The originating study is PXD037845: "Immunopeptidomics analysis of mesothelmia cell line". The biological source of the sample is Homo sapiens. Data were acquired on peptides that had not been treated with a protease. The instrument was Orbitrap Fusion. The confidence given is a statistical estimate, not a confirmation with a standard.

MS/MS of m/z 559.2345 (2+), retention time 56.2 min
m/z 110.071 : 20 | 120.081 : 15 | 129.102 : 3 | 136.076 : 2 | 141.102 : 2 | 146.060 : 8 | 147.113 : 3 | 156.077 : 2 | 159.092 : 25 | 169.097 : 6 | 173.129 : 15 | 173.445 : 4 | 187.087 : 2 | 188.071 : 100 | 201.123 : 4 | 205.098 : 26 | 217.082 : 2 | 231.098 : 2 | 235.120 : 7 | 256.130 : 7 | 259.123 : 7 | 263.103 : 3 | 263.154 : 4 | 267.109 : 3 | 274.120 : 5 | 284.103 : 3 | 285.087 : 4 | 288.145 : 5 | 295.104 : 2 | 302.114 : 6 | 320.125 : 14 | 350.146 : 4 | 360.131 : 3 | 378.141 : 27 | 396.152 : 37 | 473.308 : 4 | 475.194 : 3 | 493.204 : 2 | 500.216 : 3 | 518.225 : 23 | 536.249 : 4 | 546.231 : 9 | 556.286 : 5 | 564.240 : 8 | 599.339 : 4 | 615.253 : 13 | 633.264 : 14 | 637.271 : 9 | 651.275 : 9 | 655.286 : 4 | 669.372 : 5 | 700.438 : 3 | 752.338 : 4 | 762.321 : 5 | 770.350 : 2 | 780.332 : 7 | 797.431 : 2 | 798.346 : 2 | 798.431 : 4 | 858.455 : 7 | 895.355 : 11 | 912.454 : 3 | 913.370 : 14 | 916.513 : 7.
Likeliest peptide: EEHPASFDW
Assignment confidence: near certain
Formula: C51H64N12O17
Monoisotopic mass: 1116.4512 Da
Mass error: +2.9 ppm
Bond coverage: 6 of 8
Protein: Zinc finger protein 292 (ZNF292, O60281)
Protein positions: 2575-2583
Organism: Homo sapiens
Order not fixed by the main ion series: E1-H3
Peak identities:
* 205.098 = y1 +W
* 320.125 = y2 +D
* 396.152 = b3 +EEH
* 493.204 = b4 +P
* 564.240 = b5 +A
* 651.275 = b6 +S
* 798.346 = b7 +F
* 913.370 = b8 +D
* 187.087 = y1-H2O
* 302.114 = y2-H2O
* 378.141 = b3-H2O
* 475.194 = b4-H2O
* 546.231 = b5-H2O
* 633.264 = b6-H2O
* 780.332 = b7-H2O
* 895.355 = b8-H2O
* 231.098 = a2
* 536.249 = a5
* 770.350 = a7
* 141.102 = int PA-CO
* 169.097 = int PA
* 235.120 = int HP
* 256.130 = int PAS
* 263.103 = int FD
* 267.109 = int EH
* 518.225 = int PASFD
* 110.071 = imm. H
* 120.081 = imm. F
* 159.092 = imm. W